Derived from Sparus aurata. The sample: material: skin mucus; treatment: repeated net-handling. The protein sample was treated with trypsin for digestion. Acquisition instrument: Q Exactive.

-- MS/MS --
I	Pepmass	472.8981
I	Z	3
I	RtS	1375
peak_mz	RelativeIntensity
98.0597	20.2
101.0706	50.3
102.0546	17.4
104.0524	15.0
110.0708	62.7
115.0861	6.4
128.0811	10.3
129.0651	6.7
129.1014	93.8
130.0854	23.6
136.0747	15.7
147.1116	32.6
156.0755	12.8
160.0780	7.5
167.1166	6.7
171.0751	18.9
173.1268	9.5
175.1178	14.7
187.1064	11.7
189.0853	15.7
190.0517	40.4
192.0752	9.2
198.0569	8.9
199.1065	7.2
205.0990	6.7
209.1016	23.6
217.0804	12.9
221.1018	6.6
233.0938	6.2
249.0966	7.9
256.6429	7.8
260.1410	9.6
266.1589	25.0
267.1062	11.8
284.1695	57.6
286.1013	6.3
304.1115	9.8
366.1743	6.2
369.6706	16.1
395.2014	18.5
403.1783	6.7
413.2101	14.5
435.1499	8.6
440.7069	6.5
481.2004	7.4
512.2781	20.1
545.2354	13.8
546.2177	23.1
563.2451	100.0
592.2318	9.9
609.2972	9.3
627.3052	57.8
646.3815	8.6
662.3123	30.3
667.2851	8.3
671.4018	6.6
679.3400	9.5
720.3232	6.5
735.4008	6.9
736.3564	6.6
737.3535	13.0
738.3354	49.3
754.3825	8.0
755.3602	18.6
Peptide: KMTSDVQDVEHK
Probability: 0.99
PTMs: none
Molecular formula: C58H97N17O22S
Calculated monoisotopic mass: 1415.6715 Da
Mass error: +0.7 ppm
Explained intensity: 74%
Backbone bonds with an ion: 8 of 11
Taxon: Sparus aurata
Peptide ends: one end was not made by the enzyme
Residues the ladder does not order: K1-M2, T3-D5
Fragment ions: b5 at 563.2451 | y1-H2O at 129.1014 | imm. H at 110.0708 | y5 at 627.3052 | y2 at 284.1695 | imm. Q at 101.0706 | y6-NH3 at 738.3354 | y1 at 147.1116 | b6 at 662.3123 | y2-H2O at 266.1589 | y1-NH3 at 130.0854 | b5-NH3 at 546.2177 | y4 at 512.2781 | internal TS-H2O at 171.0751 | y6 at 755.3602 | y3-H2O at 395.2014 | imm. E at 102.0546 | y6-NH3++ at 369.6706 | internal TS at 189.0853 | imm. M at 104.0524 | y3 at 413.2101 | b5-H2O at 545.2354 | y6-H2O at 737.3535 | internal EH at 267.1062 | internal TSD at 304.1115 | b2 at 260.1410 | y5-H2O at 609.2972 | internal MTSD at 435.1499 | internal EH-H2O at 249.0966 | y4++ at 256.6429 | internal DVEH at 481.2004 | internal TSDV at 403.1783 | internal MT-CO at 205.0990 | internal TSD-H2O at 286.1013 | internal MT at 233.0938 | internal VEH at 366.1743